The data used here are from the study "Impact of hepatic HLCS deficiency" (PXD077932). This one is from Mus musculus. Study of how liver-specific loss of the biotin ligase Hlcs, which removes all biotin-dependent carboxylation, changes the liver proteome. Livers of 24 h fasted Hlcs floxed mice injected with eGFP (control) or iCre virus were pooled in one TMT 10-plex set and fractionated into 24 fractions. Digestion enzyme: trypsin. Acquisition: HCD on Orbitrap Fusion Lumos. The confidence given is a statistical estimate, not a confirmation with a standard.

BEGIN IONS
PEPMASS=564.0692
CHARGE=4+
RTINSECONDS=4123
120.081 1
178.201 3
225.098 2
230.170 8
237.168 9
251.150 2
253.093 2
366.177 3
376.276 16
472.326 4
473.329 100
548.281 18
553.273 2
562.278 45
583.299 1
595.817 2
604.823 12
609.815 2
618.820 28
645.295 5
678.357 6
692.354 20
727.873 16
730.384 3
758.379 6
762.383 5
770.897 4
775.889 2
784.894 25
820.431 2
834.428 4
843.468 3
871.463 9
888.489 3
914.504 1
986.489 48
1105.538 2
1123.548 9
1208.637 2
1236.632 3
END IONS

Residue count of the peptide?
A total of 18 residues.

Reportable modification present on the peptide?
Yes, it carries a TMT 6/10/11-plex tag on K18.

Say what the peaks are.
120.081: imm. F
225.098: int(DH-CO)
230.170: whole tag
237.168: y2(2+)
251.150: int(HL)
253.093: int(DH)
366.177: int(LDH)
376.276: y1
473.329: y2
553.273: b10-H2O(2+)
562.278: b10(2+)
609.815: b11-H2O(2+)
618.820: b11(2+)
645.295: b6
692.354: b12(2+)
727.873: b13(2+)
730.384: a7
758.379: b7
775.889: b14-H2O(2+)
784.894: b14(2+)
834.428: b15(2+)
843.468: a8
871.463: b8
986.489: b9
1105.538: b10-H2O
1123.548: b10
1208.637: a11
1236.632: b11

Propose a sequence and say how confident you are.
#1 GRDSTQLLDHLFANVIPK(tmt)	0.99

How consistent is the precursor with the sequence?
The deviation from the calculated m/z of 564.0693 is -0.1 ppm.

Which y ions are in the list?
y1 and y2.